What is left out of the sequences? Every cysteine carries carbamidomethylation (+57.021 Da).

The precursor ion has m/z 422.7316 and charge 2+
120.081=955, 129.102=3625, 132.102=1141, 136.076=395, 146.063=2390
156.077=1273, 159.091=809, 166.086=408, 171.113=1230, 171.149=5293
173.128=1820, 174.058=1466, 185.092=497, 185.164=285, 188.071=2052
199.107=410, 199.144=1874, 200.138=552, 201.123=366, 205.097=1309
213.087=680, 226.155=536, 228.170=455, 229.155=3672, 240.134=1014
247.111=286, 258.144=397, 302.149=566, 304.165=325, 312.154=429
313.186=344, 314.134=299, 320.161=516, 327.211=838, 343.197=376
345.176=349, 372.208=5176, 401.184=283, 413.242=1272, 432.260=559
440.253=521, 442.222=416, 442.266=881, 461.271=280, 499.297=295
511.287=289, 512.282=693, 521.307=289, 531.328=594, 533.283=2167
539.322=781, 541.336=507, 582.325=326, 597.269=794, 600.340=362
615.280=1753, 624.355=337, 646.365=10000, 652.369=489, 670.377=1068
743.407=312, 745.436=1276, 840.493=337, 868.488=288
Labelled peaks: {"imm. W": 159.091, "a2": 171.113, "b2": 199.107, "y1": 205.097, "y2": 304.165, "int(PDV)": 312.154, "b3": 314.134, "int(DVK)": 343.197, "y6++": 372.208, "y3": 432.260, "int(PDVK)": 440.253, "int(DVKV)": 442.266, "y4": 531.328, "int(PDVKV)": 539.322, "y6": 743.407}
Best match: TPDVKVW 0.99
Share of listed intensity explained: 20%
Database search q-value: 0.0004
Source protein: Transducin beta-like protein 2 (TBL2, Q9Y4P3)
Position in protein: 250-256
Taxon: Homo sapiens
Neutral mass: 843.449 Da
Stretches of unproven order: none
Probable co-eluting peptide: VVLGRPGF/2 at m/z 422.76, with y1 166.086, b2 199.144, y3 320.161, y5 533.283, y6 646.365, y7 745.436

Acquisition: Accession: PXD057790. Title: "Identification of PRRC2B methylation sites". The analysed material came from Homo sapiens. Anti-HA immunoprecipitation from HEK 293T cells; S-trap digestion with chymotrypsin, reduction and alkylation, Oasis HLB cleanup; nanoAcquity nanoLC on Q Exactive Plus, DDA Top10; Proteome Discoverer search for arginine methylation. Sample details: strain: HEK 293T; extract: chymotrypsin digest. Digestion was done with chymotrypsin. Peptides were fragmented with HCD.